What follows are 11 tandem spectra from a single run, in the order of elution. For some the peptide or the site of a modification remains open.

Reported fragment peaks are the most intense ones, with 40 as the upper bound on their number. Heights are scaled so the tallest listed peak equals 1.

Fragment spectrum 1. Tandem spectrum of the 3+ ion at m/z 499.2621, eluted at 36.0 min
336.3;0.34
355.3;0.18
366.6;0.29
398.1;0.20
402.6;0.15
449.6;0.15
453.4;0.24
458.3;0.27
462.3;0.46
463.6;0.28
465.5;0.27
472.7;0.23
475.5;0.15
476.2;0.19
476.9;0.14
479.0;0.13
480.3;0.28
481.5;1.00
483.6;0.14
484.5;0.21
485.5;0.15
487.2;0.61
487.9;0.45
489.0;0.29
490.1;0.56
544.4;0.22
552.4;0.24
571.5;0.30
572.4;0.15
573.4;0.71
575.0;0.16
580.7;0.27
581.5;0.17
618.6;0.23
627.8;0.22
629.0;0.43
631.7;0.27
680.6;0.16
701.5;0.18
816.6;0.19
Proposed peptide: K(+8)AQSEQDQAFLSK(+8)
Confidence: secure
Modifications: a heavy SILAC label on K1 and a heavy SILAC label on K13 | Elemental formula: C51[13C]12H102N14[15N]4O23 | Monoisotopic mass: 1494.7649 Da | Precursor error: -0.3 ppm | Backbone bonds with an ion: 7 of 12 | Protein: Uncharacterized protein SAV0968 (SAV0968, Q99VC2) | Position in protein: 182-194
Annotated peaks: {"355.3": "y3+", "573.4": "y5+", "701.5": "y6+", "816.6": "y7+", "472.7": "y8++", "336.3": "b3+", "552.4": "b5+", "462.3": "b8++", "571.5": "b10++", "627.8": "b11++", "680.6": "y12++ or b6+"}

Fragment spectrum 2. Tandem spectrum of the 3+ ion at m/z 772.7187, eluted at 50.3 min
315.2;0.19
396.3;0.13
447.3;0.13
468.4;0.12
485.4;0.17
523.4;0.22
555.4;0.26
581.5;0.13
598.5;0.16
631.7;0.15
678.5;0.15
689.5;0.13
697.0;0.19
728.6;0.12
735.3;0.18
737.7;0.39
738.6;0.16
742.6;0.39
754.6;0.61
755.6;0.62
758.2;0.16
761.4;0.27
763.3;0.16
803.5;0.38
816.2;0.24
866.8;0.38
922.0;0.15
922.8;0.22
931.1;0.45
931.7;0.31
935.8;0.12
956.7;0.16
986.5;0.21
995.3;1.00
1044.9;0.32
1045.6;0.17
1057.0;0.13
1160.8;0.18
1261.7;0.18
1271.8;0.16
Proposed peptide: (cam)-GNVKETVGNVTDNKNLENEGK
Confidence: favoured
Annotated peaks: {"447.3": "y4+", "689.5": "y6+", "803.5": "y7+", "931.7": "y8+", "1045.6": "y9+", "523.4": "y9++", "1160.8": "y10+", "1261.7": "y11+", "631.7": "y11++", "737.7": "y13++", "816.2": "y15++", "866.8": "y16++", "931.1": "y17++", "995.3": "y18++", "1044.9": "y19++", "697.0": "y19+++", "956.7": "b9+", "1271.8": "b12+", "935.8": "b17++", "1057.0": "b19++", "315.2": "y3-H2O+"}

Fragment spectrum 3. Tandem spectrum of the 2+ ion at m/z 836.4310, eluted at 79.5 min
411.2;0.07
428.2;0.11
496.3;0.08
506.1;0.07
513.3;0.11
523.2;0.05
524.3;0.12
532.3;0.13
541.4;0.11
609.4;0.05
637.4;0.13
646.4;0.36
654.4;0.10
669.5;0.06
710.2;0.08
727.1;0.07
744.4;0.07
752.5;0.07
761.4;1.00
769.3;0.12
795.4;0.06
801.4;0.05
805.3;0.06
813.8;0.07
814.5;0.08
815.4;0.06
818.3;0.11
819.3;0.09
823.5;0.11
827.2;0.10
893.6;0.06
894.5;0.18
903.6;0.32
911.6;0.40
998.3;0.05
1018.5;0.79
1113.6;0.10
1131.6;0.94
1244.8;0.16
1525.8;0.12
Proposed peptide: LANEILDAAN(deam)NTGGAVK
Confidence: favoured
Alternatives: LANEILDAANN(deam)TGGAVK, outside chance
Too few site-determining ions to place the modification firmly.
Protein: Small ribosomal subunit protein uS7 (rpsG, A6QEJ8) | Position in protein: 120-136
Annotated peaks, taking the likeliest candidate: {"532.3": "y6+", "646.4": "y7+", "761.4": "y8+", "903.6": "y10+", "1018.5": "y11+", "1131.6": "y12+", "1244.8": "y13+", "428.2": "b4+", "541.4": "b5+", "654.4": "b6+", "769.3": "b7+", "911.6": "b9+", "1525.8": "b16+", "814.5": "y9-H2O+", "1113.6": "y12-H2O+", "411.2": "b4-NH3+", "523.2": "b5-H2O+", "524.3": "b5-NH3+", "637.4": "b6-NH3+", "752.5": "b7-NH3+", "823.5": "b8-NH3+", "893.6": "b9-H2O+", "894.5": "b9-NH3+", "513.3": "a5+", "827.2": "p-H2O++"}

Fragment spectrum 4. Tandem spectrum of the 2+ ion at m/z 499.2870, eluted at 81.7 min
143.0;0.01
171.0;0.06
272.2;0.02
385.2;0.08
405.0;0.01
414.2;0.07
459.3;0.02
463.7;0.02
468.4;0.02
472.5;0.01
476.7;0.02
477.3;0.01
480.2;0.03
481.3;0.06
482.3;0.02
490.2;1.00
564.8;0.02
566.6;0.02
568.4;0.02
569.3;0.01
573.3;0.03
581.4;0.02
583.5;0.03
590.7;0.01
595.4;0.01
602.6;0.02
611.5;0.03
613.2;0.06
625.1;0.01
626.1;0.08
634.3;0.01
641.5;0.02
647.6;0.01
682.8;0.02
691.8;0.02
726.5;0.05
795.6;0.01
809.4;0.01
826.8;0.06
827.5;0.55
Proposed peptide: AVTDLLTEK(+8)
Confidence: secure
Modifications: a heavy SILAC label on K9 | Elemental formula: C37[13C]6H76N8[15N]2O16 | Monoisotopic mass: 996.5583 Da | Precursor error: +1.2 ppm | Backbone bonds with an ion: 4 of 8 | Protein: Isoleucine--tRNA ligase (ileS, A6QG93) | Position in protein: 373-381
Annotated peaks: {"385.2": "y3+", "611.5": "y5+", "726.5": "y6+", "827.5": "y7+", "414.2": "y7++", "171.0": "b2+", "613.2": "b6+", "480.2": "y4-H2O+", "481.3": "y4-NH3+", "490.2": "p-H2O++"}

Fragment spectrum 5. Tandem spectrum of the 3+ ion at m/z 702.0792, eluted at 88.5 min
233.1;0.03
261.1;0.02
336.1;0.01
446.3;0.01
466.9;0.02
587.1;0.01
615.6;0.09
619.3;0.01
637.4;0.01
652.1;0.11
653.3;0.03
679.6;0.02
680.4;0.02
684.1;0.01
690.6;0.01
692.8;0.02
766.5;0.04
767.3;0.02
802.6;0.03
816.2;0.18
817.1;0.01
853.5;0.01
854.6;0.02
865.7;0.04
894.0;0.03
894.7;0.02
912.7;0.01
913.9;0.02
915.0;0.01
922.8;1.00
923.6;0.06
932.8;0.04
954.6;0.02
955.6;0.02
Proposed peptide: FIGGVVNDPHK(+8)PVVAILGGAK(+8)
Confidence: probable
Modifications: a heavy SILAC label on K11 and a heavy SILAC label on K21 | Elemental formula: C85[13C]12H158N22[15N]4O25 | Monoisotopic mass: 2103.2175 Da | Precursor error: -0.8 ppm | Backbone bonds with an ion: 7 of 20 | Protein: Phosphoglycerate kinase (pgk, A6QF82) | Position in protein: 182-202
Annotated peaks: {"932.8": "y10+", "652.1": "y13++", "766.5": "y15++", "816.2": "y16++", "865.7": "y17++", "894.0": "y18++", "922.8": "y19++", "615.6": "y19+++", "802.6": "b8+", "233.1": "a2+"}

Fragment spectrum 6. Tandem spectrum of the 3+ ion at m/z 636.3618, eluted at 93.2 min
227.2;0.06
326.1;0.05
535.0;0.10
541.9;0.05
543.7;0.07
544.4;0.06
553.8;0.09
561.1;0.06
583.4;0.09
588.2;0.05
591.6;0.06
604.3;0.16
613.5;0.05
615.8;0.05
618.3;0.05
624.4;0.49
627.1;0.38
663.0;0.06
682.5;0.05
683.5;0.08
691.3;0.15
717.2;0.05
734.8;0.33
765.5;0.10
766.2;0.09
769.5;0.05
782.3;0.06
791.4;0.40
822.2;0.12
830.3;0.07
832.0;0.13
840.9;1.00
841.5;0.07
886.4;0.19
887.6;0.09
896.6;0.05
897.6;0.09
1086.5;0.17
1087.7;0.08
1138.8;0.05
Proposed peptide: LLVISPYDK(+8)TSVADIEK(+8)
Confidence: secure
Modifications: a heavy SILAC label on K9 and a heavy SILAC label on K17 | Elemental formula: C74[13C]12H143N15[15N]4O28 | Monoisotopic mass: 1906.0634 Da | Precursor error: +0.1 ppm | Backbone bonds with an ion: 8 of 16 | Protein: Ribosome-recycling factor (frr, A6QGF9) | Position in protein: 63-79
Annotated peaks: {"583.4": "y5+", "682.5": "y6+", "769.5": "y7+", "691.3": "y12++", "734.8": "y13++", "791.4": "y14++", "840.9": "y15++", "897.6": "y16++", "227.2": "b2+", "326.1": "b3+", "1138.8": "b10+", "613.5": "b11++", "663.0": "b12++", "832.0": "y15-H2O++", "604.3": "b11-H2O++"}

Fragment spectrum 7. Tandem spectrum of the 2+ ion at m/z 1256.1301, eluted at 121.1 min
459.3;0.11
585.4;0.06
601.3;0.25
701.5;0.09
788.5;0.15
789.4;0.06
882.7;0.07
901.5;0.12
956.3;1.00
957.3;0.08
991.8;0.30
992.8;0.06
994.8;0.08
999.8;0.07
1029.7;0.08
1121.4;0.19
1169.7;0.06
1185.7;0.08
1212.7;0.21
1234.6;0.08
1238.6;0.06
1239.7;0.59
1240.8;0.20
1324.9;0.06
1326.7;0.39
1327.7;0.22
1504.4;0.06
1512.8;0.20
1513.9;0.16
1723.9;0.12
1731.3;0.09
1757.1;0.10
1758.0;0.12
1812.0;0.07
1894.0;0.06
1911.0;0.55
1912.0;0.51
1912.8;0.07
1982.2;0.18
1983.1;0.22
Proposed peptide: (cam)-VNC(cam)VAPGPFWSPLQISGGQPQSK
Confidence: favoured
Annotated peaks: {"459.3": "y4+", "701.5": "y7+", "788.5": "y8+", "901.5": "y9+", "1029.7": "y10+", "1239.7": "y12+", "1326.7": "y13+", "1512.8": "y14+", "1757.1": "y16+", "1911.0": "y18+", "956.3": "y18++", "1982.2": "y19+", "991.8": "y19++", "1121.4": "y21++", "601.3": "b5+", "999.8": "b9+", "1185.7": "b10+", "1723.9": "b15+", "1894.0": "y18-NH3+", "789.4": "y8+ isotope", "1240.8": "y12+ isotope", "1327.7": "y13+ isotope", "1513.9": "y14+ isotope", "1758.0": "y16+ isotope", "1912.0": "y18+ isotope", "1983.1": "y19+ isotope"}

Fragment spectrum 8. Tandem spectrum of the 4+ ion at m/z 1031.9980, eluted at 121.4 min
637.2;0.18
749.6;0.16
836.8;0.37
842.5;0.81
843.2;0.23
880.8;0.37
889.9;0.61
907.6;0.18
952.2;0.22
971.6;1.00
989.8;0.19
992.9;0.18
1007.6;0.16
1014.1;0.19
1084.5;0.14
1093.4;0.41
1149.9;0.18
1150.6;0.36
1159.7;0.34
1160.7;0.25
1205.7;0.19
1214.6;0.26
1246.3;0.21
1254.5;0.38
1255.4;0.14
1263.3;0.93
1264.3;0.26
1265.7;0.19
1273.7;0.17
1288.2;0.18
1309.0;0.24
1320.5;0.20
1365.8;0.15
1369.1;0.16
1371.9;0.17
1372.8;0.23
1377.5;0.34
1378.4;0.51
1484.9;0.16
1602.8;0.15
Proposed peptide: ALFDQDDRVVLVDNPENNEYPMAINSTN(deam)KDEVFVGR
Confidence: outside chance
Alternatives: ALFDQDDRVVLVDNPENNEYPMAIN(deam)STNKDEVFVGR, outside chance; ALFDQDDRVVLVDNPENNEYPMAINSTNKDEVFVGR picked at isotope +1, outside chance; ALFDQDDRVVLVDNPEN(deam)NEYPMAINSTNKDEVFVGR, outside chance
Annotated peaks, taking the likeliest candidate: {"889.9": "y16++", "1093.4": "y19++", "1149.9": "y20++", "1214.6": "y21++", "1263.3": "y22++", "842.5": "y22+++", "1320.5": "y23++", "880.8": "y23+++", "1377.5": "y24++", "989.8": "y26+++", "1159.7": "b10+", "637.2": "b11++", "1288.2": "b22++", "1205.7": "y21-H2O++", "1265.7": "b33+++ or y33+++", "1371.9": "b12+ or b24-NH3++", "1160.7": "b10+ isotope"}

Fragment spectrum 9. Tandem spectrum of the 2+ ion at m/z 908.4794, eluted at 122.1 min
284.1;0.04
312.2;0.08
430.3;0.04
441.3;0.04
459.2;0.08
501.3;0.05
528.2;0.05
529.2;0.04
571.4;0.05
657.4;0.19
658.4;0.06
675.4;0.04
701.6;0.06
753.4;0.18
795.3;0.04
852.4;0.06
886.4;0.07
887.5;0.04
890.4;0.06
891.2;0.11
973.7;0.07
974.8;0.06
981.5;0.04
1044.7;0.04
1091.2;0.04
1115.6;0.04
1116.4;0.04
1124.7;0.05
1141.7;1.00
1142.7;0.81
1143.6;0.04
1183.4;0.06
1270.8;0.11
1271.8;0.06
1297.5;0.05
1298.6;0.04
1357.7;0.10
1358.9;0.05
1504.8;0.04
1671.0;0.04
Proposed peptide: (+26)-EGVFSEPASNASIAGLIK
Confidence: favoured
Annotated peaks: {"430.3": "y4+", "501.3": "y5+", "701.6": "y7+", "886.4": "y9+", "973.7": "y10+", "1044.7": "y11+", "1141.7": "y12+", "571.4": "y12++", "1270.8": "y13+", "1357.7": "y14+", "1504.8": "y15+", "753.4": "y15++", "312.2": "b3+", "459.2": "b4+", "675.4": "b6+", "1115.6": "b11+", "1124.7": "y12-NH3+", "441.3": "b4-H2O+", "528.2": "b5-H2O+", "657.4": "b6-H2O+", "1297.5": "b13-H2O+", "284.1": "a3+", "658.4": "b6-H2O+ isotope", "887.5": "y9+ isotope", "974.8": "y10+ isotope", "1142.7": "y12+ isotope", "1271.8": "y13+ isotope", "1358.9": "y14+ isotope"}

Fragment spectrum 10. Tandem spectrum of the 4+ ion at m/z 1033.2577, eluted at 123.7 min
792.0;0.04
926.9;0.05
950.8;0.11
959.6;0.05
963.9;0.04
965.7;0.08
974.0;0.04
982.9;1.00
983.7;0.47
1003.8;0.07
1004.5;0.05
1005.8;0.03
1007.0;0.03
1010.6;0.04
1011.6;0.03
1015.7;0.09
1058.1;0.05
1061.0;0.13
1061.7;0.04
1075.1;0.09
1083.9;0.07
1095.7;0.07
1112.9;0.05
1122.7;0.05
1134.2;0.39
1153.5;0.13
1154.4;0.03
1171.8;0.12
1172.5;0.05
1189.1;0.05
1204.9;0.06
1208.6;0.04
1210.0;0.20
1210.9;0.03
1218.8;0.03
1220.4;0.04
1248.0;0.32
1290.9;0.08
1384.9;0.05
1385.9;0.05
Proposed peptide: FNQLDIDLYDDKVNMGQGVPFQNDSSELLINM(ox)PSKK picked at isotope +1
Confidence: outside chance
Alternatives: FNQLDIDLYDDKVNMGQGVPFQN(deam)DSSELLINM(ox)PSKK, outside chance
A deamidated peptide is hard to tell from a heavier isotope of the unmodified one.
Annotated peaks, taking the likeliest candidate: {"982.9": "y17++", "1061.0": "y19++", "1153.5": "y21++", "1218.8": "y22++", "959.6": "b8+"}

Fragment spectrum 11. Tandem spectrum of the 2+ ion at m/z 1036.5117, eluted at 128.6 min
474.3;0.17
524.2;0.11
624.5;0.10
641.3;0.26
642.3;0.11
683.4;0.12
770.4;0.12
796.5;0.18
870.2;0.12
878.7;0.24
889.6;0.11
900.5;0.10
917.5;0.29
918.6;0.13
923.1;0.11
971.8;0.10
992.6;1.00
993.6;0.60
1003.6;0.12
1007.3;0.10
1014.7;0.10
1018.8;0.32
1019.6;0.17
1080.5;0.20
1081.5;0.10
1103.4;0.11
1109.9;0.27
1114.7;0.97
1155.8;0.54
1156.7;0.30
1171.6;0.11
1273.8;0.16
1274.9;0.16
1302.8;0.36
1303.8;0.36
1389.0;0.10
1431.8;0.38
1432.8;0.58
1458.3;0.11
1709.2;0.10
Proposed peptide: (+26)-QATTNVEFYPVLC(cam)GTAFK
Confidence: outside chance
Annotated peaks: {"683.4": "y6+", "796.5": "y7+", "992.6": "y9+", "1155.8": "y10+", "1302.8": "y11+", "1431.8": "y12+", "641.3": "b6+", "770.4": "b7+", "917.5": "b8+", "1080.5": "b9+", "524.2": "b5-H2O+", "624.5": "b6-NH3+", "900.5": "b8-NH3+", "642.3": "b6+ isotope", "918.6": "b8+ isotope", "993.6": "y9+ isotope", "1081.5": "b9+ isotope", "1156.7": "y10+ isotope", "1303.8": "y11+ isotope"}

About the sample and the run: The origin of the sample is Staphylococcus aureus subsp. aureus str. Newman. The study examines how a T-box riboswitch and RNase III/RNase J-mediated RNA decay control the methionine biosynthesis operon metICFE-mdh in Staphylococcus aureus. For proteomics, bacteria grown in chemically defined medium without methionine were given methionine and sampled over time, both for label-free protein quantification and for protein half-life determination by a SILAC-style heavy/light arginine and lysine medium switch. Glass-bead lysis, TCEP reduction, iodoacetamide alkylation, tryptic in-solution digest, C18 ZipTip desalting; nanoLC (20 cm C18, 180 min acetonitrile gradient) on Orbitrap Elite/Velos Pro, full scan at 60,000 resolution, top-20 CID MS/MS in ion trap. The protein sample was treated with trypsin for digestion. Which fragmentation method? CID. Fragment m/z values are accurate only to about 0.5.